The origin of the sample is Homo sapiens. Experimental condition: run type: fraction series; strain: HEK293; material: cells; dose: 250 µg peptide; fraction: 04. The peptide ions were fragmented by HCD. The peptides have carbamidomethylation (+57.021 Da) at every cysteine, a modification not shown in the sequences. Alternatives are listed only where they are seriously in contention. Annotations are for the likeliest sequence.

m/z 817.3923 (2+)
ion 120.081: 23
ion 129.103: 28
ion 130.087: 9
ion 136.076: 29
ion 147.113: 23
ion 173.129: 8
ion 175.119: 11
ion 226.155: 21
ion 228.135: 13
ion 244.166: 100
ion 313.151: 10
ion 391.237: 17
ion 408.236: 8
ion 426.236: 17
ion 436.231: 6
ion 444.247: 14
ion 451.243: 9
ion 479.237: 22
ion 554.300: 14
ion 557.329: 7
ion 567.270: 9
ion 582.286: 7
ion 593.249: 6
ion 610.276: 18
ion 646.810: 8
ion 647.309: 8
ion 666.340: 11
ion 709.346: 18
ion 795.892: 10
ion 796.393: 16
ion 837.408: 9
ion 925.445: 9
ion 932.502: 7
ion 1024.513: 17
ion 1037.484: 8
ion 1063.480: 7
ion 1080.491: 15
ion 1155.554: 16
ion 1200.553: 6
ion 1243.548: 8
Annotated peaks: 120.081 (immonium F); 129.103 (y1-H2O); 130.087 (y1-NH3); 136.076 (immonium Y); 147.113 (y1); 226.155 (y2-H2O); 228.135 (b2); 244.166 (y2); 391.237 (y3); 451.243 (a4); 479.237 (b4); 554.300 (y4); 582.286 (a5); 593.249 (b5-NH3); 610.276 (b5); 646.810 (y10 2+); 647.309 (y10 2+ isotope); 709.346 (b6); 837.408 (b7); 925.445 (y7); 1024.513 (y8); 1080.491 (b9); 1155.554 (y9); 1243.548 (b10)
ID: (carb)-ALNHMVQQDYFPK
ID confidence: very strong
Elemental formula: C73H108N20O21S
Theoretical neutral mass: 1632.7719 Da
Error: -1.1 ppm
Source protein: Ran GTPase-activating protein 1 (RANGAP1, P46060)
Location: 541-553
Neutral mass: 1632.770 Da
Stretches of unproven order: A1-L2, Q8-D9